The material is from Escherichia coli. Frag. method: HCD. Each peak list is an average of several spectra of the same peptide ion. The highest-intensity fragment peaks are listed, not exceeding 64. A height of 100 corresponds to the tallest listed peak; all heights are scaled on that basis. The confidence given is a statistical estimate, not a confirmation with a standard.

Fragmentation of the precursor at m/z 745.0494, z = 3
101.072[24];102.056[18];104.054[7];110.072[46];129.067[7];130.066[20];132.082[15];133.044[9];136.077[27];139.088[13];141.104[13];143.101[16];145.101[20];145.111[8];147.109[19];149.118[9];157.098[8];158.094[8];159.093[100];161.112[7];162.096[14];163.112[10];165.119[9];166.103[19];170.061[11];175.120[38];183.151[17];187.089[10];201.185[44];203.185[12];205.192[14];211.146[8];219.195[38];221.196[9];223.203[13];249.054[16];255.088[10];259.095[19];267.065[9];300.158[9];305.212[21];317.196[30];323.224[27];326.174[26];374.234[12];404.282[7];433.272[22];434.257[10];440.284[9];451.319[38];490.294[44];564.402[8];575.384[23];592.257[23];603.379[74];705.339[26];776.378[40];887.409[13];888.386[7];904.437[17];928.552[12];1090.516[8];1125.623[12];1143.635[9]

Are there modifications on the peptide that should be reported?
Yes (an iTRAQ 8-plex tag on the N-terminus and carbamidomethylation on C14).

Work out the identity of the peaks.
101.07  Q immonium
129.07  internal-AG
133.04  C(cam) immonium
158.09  y1-NH3
159.09  W immonium
175.12  y1
183.15  internal-IP-CO
211.15  internal-IP
300.16  internal-LDA
305.21  tag ion
317.20  y3
326.17  internal-PLD
433.27  b1
490.29  b2
575.38  a3
592.26  y5
603.38  b3
705.34  y6
776.38  y7
887.41  y8-NH3
904.44  y8
928.55  b6
1090.52  y9
1125.62  b9-H2O
1143.64  b9

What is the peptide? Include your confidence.
[iTRAQ8plex]-QGIPLDAGSWQAIC[Carbamidomethyl]DAAR
Confidence: high, 99%

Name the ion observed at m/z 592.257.
The ion observed at m/z 592.257 is y5. It represents the last 5 residues (CDAAR), charge 1+.